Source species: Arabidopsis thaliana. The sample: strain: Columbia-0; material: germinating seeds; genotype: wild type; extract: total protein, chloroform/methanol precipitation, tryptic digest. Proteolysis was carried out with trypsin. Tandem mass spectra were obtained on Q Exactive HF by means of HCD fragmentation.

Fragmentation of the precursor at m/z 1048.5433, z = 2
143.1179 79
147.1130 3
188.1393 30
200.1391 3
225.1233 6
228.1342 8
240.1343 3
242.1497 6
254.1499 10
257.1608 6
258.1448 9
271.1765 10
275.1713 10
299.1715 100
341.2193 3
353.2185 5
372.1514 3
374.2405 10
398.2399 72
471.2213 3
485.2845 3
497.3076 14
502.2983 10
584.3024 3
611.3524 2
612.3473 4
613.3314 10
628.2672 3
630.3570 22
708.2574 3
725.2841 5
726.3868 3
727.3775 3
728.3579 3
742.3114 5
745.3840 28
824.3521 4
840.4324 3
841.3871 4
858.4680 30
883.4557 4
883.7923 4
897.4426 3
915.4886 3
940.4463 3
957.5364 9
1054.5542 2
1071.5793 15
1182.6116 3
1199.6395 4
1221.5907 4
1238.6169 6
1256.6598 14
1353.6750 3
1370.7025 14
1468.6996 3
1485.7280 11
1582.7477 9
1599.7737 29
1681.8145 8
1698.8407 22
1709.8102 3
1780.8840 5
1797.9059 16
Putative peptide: (+57.02)-IQVVNDNGQNVLDQQVQK
Assignment confidence: 0.60
Close rivals: none of these, probability 0.40
Marked peaks: 143.1179 -> a1, 147.1130 -> y1, 200.1391 -> internal-QV-CO, 228.1342 -> internal-QV, 257.1608 -> y2-H2O, 258.1448 -> y2-NH3, 271.1765 -> a2, 275.1713 -> y2, 299.1715 -> b2, 372.1514 -> internal-DQQ, 374.2405 -> y3, 398.2399 -> b3, 471.2213 -> internal-DQQV, 497.3076 -> b4, 502.2983 -> y4, 611.3524 -> b5, 613.3314 -> y5-NH3, 630.3570 -> y5, 727.3775 -> y6-H2O, 728.3579 -> y6-NH3, 745.3840 -> y6, 858.4680 -> y7, 897.4426 -> b8, 957.5364 -> y8, 1054.5542 -> y9-NH3, 1071.5793 -> y9, 1182.6116 -> y10-NH3, 1199.6395 -> y10, 1221.5907 -> b11-NH3, 1238.6169 -> b11, 1256.6598 -> y11, 1353.6750 -> y12-NH3, 1370.7025 -> y12, 1468.6996 -> y13-NH3, 1485.7280 -> y13, 1582.7477 -> y14-NH3, 1599.7737 -> y14, 1681.8145 -> y15-NH3, 1698.8407 -> y15, 1780.8840 -> y16-NH3, 1797.9059 -> y16